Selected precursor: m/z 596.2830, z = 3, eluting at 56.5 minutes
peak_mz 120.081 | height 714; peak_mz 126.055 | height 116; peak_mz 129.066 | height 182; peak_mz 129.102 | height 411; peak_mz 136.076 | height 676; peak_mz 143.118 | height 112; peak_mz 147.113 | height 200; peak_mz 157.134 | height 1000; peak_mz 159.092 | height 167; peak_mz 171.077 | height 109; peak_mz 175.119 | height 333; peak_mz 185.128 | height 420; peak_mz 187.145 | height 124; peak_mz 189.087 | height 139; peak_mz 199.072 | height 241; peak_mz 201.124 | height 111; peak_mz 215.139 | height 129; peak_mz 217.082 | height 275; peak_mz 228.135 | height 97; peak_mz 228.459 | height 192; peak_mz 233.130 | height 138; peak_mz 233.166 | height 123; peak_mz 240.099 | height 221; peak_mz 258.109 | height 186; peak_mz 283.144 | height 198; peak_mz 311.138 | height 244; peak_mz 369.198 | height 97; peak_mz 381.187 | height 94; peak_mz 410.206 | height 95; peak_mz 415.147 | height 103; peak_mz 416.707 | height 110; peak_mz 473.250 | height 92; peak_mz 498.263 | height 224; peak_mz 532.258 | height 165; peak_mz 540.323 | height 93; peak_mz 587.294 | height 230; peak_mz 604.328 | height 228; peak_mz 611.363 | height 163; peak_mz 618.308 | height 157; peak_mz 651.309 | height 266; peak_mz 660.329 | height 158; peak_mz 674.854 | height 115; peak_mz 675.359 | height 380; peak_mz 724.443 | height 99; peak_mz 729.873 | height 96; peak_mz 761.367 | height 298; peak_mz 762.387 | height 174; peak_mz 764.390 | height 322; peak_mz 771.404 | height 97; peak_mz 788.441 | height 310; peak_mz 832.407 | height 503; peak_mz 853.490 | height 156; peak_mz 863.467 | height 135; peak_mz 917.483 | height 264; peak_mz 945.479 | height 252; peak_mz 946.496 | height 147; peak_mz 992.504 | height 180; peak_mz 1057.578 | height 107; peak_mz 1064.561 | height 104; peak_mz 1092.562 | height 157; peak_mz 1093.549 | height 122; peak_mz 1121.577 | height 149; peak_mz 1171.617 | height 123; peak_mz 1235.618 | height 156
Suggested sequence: ESSEVYFLATQYHGR [very strong, 99%]
Elemental formula: C80H115N21O26; Calculated mass: 1785.8322 Da; Matched intensity: 33%; Cleavages seen: 9 of 14
Fragment annotation:
ion	m/z
imm F	120.081
imm Y	136.076
y1	175.119
a2	189.087
b2-H2O	199.072
b2	217.082
y3	369.198
y6^2+	381.187
internal VYF	410.206
b4-H2O	415.147
y7^2+	416.707
y8^2+	473.250
y4	532.258
y5	660.329
y6	761.367
y7	832.407
y8	945.479
y9	1092.562
Probably mixed in: QAEVLAEFER/2 at m/z 596.30, with y5 651.309, y6 764.390, y7 863.467, y8 992.504

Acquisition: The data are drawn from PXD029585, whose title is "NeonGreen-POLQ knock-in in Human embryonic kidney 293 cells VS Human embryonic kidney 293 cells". Taxonomy: Homo sapiens. The sample: strain: HEK-293T; material: nuclear extract; extract: mNeonGreen-Trap immunoprecipitation. The protease here was trypsin. Mass spectrometer Orbitrap Exploris 480, fragmentation HCD.